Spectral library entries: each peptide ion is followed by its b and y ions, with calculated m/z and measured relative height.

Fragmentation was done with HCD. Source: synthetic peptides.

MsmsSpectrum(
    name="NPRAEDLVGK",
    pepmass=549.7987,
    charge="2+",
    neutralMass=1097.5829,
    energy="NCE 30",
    peakList=[(147.113, 180, "y1"), (204.134, 999, "y2"), (303.203, 190, "y3"), (342.159, 70, "b6^2+"), (398.701, 80, "b7^2+"), (416.287, 330, "y4"), (492.777, 100, "y9^2+"), (683.311, 659, "b6"), (731.393, 70, "y7"), (796.395, 619, "b7"), (895.463, 789, "b8"), (952.485, 270, "b9")]
)

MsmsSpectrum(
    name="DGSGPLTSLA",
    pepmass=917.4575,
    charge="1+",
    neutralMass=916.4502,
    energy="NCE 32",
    peakList=[(203.139, 233, "y2"), (260.088, 166, "b3"), (317.109, 316, "b4"), (391.219, 250, "y4"), (414.162, 483, "b5"), (527.246, 999, "b6"), (601.356, 799, "y6"), (628.294, 966, "b7"), (715.326, 400, "b8"), (828.410, 183, "b9")]
)

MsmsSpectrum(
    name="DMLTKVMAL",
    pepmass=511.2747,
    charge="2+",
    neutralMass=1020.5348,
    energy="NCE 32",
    peakList=[(132.102, 669, "y1"), (203.139, 410, "y2"), (247.075, 999, "b2"), (334.180, 60, "y3"), (360.159, 150, "b3"), (388.241, 30, "y7^2+"), (433.248, 70, "y4"), (461.206, 170, "b4"), (561.343, 310, "y5"), (589.301, 50, "b5"), (662.391, 769, "y6"), (688.370, 300, "b6"), (775.475, 559, "y7"), (819.410, 180, "b7"), (890.447, 100, "b8")]
)

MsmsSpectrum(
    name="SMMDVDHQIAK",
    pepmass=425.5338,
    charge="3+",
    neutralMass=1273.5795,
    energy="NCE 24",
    peakList=[(147.113, 70, "y1"), (218.150, 40, "y2"), (219.080, 110, "b2"), (298.679, 10, "y5^2+"), (331.234, 10, "y3"), (356.193, 10, "y6^2+"), (405.727, 100, "y7^2+"), (459.293, 20, "y4"), (463.241, 170, "y8^2+"), (528.761, 999, "y9^2+"), (594.281, 120, "y10^2+"), (596.352, 40, "y5"), (711.378, 70, "y6"), (810.447, 40, "y7"), (925.474, 50, "y8")]
)

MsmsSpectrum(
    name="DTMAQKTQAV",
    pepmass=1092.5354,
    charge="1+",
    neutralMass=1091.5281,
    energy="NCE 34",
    peakList=[(118.086, 20, "y1"), (217.082, 190, "b2"), (317.182, 40, "y3"), (348.122, 679, "b3"), (418.230, 30, "y4"), (419.159, 999, "b4"), (546.325, 589, "y5"), (547.218, 350, "b5"), (674.383, 120, "y6"), (675.313, 110, "b6"), (745.420, 90, "y7"), (776.361, 649, "b7"), (904.419, 210, "b8"), (975.456, 150, "b9"), (977.508, 40, "y9")]
)

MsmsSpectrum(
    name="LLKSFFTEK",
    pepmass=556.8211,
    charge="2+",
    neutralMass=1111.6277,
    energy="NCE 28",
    peakList=[(147.113, 130, "y1"), (227.175, 270, "b2"), (276.155, 70, "y2"), (355.270, 30, "b3"), (377.203, 110, "y3"), (442.302, 60, "b4"), (443.737, 949, "y7^2+"), (500.279, 460, "y8^2+"), (524.271, 110, "y4"), (589.371, 20, "b5"), (671.340, 160, "y5"), (736.439, 30, "b6"), (758.372, 929, "y6"), (837.487, 20, "b7"), (886.467, 999, "y7"), (966.529, 30, "b8"), (999.551, 150, "y8")]
)

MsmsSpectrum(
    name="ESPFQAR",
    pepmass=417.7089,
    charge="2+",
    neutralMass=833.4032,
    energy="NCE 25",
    peakList=[(175.119, 20, "y1"), (217.082, 30, "b2"), (246.156, 110, "y2"), (309.672, 999, "y5^2+"), (353.188, 30, "y6^2+"), (374.215, 140, "y3"), (521.283, 140, "y4"), (618.336, 250, "y5")]
)